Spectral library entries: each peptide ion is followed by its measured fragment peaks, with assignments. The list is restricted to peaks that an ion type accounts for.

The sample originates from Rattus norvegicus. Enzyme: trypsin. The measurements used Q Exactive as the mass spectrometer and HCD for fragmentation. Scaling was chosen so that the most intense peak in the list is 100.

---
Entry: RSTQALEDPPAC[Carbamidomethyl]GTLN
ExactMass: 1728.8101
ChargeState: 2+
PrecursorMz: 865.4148
peaks:
- [229.119, 5, "y2-NH3"]
- [246.146, 13, "y2"]
- [301.098, 13, "internal-C[Carbamidomethyl]GT-H2O"]
- [319.108, 9, "internal-C[Carbamidomethyl]GT"]
- [473.247, 6, "b4"]
- [544.285, 6, "b5"]
- [564.243, 7, "y5"]
- [629.370, 5, "a6"]
- [657.364, 13, "b6"]
- [786.411, 17, "b7"]
- [812.358, 8, "y8-NH3"]
- [829.386, 30, "y8"]
- [883.419, 5, "b8-H2O"]
- [884.409, 5, "b8-NH3"]
- [901.436, 100, "b8"]
- [998.489, 8, "b9"]
- [1166.575, 16, "b11"]
- [1484.680, 5, "b14"]
Estimated probability: 99%

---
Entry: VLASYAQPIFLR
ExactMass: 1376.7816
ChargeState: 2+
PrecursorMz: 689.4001
peaks:
- [159.076, 9, "internal-AS"]
- [175.119, 27, "y1"]
- [185.165, 100, "a2"]
- [213.160, 84, "b2"]
- [223.108, 8, "internal-SY-CO"]
- [251.103, 7, "internal-SY"]
- [284.197, 16, "b3"]
- [288.202, 7, "y2"]
- [304.128, 12, "internal-ASY-H2O"]
- [322.141, 10, "internal-ASY"]
- [353.220, 8, "b4-H2O"]
- [371.228, 7, "b4"]
- [393.176, 11, "internal-ASYA"]
- [435.270, 7, "y3"]
- [628.381, 8, "y5-NH3"]
- [645.409, 76, "y5"]
- [773.467, 31, "y6"]
- [844.501, 59, "y7"]
- [926.500, 12, "b9-NH3"]
- [1007.566, 34, "y8"]
- [1094.608, 57, "y9"]
- [1165.644, 76, "y10"]
Estimated probability: 99%

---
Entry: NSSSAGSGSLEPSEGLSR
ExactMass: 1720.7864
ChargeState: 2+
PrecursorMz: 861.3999
peaks:
- [159.076, 4, "internal-SA"]
- [174.088, 10, "a2"]
- [175.118, 10, "y1"]
- [202.082, 35, "b2"]
- [262.151, 7, "y2"]
- [271.104, 15, "b3-H2O"]
- [289.116, 5, "b3"]
- [358.136, 15, "b4-H2O"]
- [429.175, 10, "b5-H2O"]
- [432.256, 10, "y4"]
- [561.296, 5, "y5"]
- [745.383, 100, "y7"]
- [874.427, 30, "y8"]
- [987.519, 17, "y9"]
- [1074.537, 13, "y10"]
- [1131.563, 34, "y11"]
- [1218.588, 15, "y12"]
- [1275.621, 44, "y13"]
- [1346.648, 15, "y14"]
- [1433.675, 14, "y15"]
Estimated probability: 99%